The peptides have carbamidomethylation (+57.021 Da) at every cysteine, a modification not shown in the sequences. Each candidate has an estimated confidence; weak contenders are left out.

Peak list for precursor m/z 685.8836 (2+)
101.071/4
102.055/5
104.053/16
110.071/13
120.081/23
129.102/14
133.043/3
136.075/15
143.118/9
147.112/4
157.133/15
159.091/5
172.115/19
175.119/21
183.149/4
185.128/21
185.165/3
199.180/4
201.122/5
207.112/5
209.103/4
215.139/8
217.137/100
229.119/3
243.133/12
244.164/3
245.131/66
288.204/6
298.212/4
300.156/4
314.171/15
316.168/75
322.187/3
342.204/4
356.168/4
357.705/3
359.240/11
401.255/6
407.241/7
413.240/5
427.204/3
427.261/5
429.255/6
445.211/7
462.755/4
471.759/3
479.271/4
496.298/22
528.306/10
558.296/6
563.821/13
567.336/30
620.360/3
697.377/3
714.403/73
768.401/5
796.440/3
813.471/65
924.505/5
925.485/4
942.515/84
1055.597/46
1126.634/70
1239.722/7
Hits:
* MLALEVFAHALR [99%]
Calculated mass: 1369.7540 Da
Error: -1.0 ppm
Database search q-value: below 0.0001
Order not shown by the fragments: none
Ions assigned:
101.071/4 <?>
102.055/5 <imm E>
104.053/16 <imm M>
110.071/13 <imm H>
120.081/23 <imm F>
129.102/14 <?>
133.043/3 <?>
136.075/15 <?>
143.118/9 <?>
147.112/4 <?>
157.133/15 <internal LA-CO>
159.091/5 <?>
172.115/19 <?>
175.119/21 <y_1+>
183.149/4 <?>
185.128/21 <internal LA>
185.165/3 <?>
199.180/4 <?>
201.122/5 <internal EV-CO>
207.112/5 <?>
209.103/4 <internal AH>
215.139/8 <internal LE-CO>
217.137/100 <a_2+>
229.119/3 <internal EV>
243.133/12 <internal LE>
244.164/3 <?>
245.131/66 <b_2+>
288.204/6 <y_2+>
298.212/4 <internal LAL>
300.156/4 <?>
314.171/15 <internal ALE>
316.168/75 <b_3+>
322.187/3 <internal HAL>
342.204/4 <internal LEV>
356.168/4 <?>
357.705/3 <y_6++>
359.240/11 <y_3+>
401.255/6 <a_4+>
407.241/7 <y_7++>
413.240/5 <internal ALEV>
427.204/3 <?>
427.261/5 <?>
429.255/6 <b_4+>
445.211/7 <?>
462.755/4 <y_8-H2O++>
471.759/3 <y_8++>
479.271/4 <y_4-NH3+>
496.298/22 <y_4+>
528.306/10 <y_9++>
558.296/6 <b_5+>
563.821/13 <y_10++>
567.336/30 <y_5+>
620.360/3 <y_11++>
697.377/3 <y_6-NH3+>
714.403/73 <y_6+>
768.401/5 <?>
796.440/3 <y_7-NH3+>
813.471/65 <y_7+>
924.505/5 <y_8-H2O+>
925.485/4 <y_8-NH3+>
942.515/84 <y_8+>
1055.597/46 <y_9+>
1126.634/70 <y_10+>
1239.722/7 <y_11+>

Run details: Sampled organism(s): Mus musculus. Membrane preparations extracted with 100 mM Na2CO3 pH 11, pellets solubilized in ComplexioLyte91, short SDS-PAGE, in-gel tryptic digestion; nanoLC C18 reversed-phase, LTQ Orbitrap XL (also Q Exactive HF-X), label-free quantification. Sample conditions: genotype: wild type; material: lung; extract: integral membrane fraction (carbonate-extracted); time: adult. The digest was prepared with trypsin.